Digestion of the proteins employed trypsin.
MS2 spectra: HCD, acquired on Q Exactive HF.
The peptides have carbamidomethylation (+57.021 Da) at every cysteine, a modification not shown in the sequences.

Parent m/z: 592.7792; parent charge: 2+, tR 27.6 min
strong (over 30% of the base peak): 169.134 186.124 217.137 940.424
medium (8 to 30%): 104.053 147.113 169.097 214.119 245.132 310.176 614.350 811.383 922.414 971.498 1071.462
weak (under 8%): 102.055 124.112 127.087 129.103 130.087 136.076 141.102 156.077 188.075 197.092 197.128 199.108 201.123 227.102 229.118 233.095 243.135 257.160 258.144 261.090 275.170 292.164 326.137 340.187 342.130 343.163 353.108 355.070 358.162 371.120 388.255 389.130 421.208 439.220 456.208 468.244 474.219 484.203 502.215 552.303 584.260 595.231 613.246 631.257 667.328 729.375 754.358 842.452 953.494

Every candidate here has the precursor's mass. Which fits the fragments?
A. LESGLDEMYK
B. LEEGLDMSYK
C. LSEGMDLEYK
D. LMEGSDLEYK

D; LMEGSDLEYK.

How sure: confident, 99%
Fragment ions:
147.11	y(1)
310.18	y(2)
439.22	y(3)
552.30	y(4)
667.33	y(5)
754.36	y(6)
811.38	y(7)
940.42	y(8)
1071.46	y(9)
245.13	b(2)
129.10	y(1)-H2O
130.09	y(1)-NH3
292.16	y(2)-H2O
421.21	y(3)-H2O
922.41	y(8)-H2O
217.14	a(2)
584.26	prec-NH3 2+
201.12	internal-DL-CO
229.12	internal-DL
233.10	internal-ME-CO
243.14	internal-LE
261.09	internal-ME
358.16	internal-DLE
389.13	internal-EGSD
102.06	imm E
104.05	imm M
136.08	imm Y